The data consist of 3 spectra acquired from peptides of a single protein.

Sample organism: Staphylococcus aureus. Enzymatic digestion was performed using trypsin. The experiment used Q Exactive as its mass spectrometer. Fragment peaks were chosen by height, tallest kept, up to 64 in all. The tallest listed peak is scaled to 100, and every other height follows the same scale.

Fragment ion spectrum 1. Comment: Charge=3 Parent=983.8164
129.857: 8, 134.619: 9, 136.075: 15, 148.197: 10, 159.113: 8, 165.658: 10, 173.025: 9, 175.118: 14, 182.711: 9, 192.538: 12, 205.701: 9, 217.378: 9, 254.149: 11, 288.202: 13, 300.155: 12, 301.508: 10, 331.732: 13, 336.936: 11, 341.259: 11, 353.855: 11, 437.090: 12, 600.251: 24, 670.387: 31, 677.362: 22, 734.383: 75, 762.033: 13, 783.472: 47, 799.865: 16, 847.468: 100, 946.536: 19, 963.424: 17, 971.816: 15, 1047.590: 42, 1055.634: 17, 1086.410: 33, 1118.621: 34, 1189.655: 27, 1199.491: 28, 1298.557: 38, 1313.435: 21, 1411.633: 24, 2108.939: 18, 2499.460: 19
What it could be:
1) VHDDFNENDLVLGEYAATVIGM(ox)EILR (confidence 99%)
Interpreted peaks:
imm Y 136.075
y(1)+ 175.118
y(2)+ 288.202
internal LGE 300.155
b(10)++ 600.251
y(6)-CH4SO+ 670.387
y(5)+ 677.362
y(6)+ 734.383
y(7)-CH4SO+ 783.472
y(7)+ 847.468
y(8)+ 946.536
y(9)+ 1047.590
b(9)+ 1086.410
y(10)+ 1118.621
y(11)+ 1189.655
b(10)+ 1199.491
b(11)+ 1298.557
b(12)+ 1411.633

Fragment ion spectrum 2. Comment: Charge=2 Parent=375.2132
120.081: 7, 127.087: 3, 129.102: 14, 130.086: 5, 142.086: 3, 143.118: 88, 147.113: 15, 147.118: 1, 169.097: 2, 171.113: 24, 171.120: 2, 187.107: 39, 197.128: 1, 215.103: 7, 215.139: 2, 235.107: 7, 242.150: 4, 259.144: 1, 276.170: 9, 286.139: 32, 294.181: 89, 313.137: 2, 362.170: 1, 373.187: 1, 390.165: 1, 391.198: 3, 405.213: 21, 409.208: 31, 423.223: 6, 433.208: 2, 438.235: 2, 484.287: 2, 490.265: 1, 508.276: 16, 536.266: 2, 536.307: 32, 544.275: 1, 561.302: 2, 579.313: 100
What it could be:
1) GIAVDFK (confidence 99%)
Interpreted peaks:
imm F 120.081
y(1)-H2O+ 129.102
y(1)-NH3+ 130.086
a(2)+ 143.118
y(1)+ 147.113
b(2)+ 171.113
internal VD-CO 187.107
internal VD 215.103
b(3)+ 242.150
y(2)-H2O+ 276.170
internal AVD 286.139
y(2)+ 294.181
internal VDF 362.170
y(3)-H2O+ 391.198
y(3)+ 409.208
internal AVDF 433.208
b(5)-H2O+ 438.235
y(4)-H2O+ 490.265
y(4)+ 508.276
y(5)-H2O+ 561.302
y(5)+ 579.313

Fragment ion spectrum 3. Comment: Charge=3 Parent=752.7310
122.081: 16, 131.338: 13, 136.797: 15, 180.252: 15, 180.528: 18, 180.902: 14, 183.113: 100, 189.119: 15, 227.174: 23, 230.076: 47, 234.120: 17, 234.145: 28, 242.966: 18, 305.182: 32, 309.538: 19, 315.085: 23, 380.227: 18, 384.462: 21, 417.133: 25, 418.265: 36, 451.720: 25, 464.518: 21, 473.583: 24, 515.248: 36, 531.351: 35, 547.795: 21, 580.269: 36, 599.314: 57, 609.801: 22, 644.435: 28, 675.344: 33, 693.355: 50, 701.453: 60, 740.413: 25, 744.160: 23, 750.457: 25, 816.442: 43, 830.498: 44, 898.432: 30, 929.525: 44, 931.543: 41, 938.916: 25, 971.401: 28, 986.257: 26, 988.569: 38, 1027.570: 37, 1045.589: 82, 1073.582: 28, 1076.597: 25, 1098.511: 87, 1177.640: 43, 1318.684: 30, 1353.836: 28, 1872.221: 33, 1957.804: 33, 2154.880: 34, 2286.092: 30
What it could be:
1) EAIEHIFEELGGTEGLLIASK (confidence 99%)
Interpreted peaks:
y(2)+ 234.145
y(3)+ 305.182
y(4)+ 418.265
y(5)+ 531.351
b(5)+ 580.269
y(6)+ 644.435
b(6)-H2O+ 675.344
b(6)+ 693.355
y(7)+ 701.453
y(8)+ 830.498
y(9)+ 931.543
y(10)+ 988.569
y(11)-H2O+ 1027.570
y(11)+ 1045.589
b(9)+ 1098.511

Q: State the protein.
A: Global transcriptional regulator CodY (codY, P63843).

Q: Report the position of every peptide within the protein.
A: GIAVDFK (19-25), VHDDFNENDLVLGEYAATVIGMEILR (131-156), EAIEHIFEELGGTEGLLIASK (185-205).

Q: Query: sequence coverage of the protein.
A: The coverage comes to 54 of 257 residues, or 21%.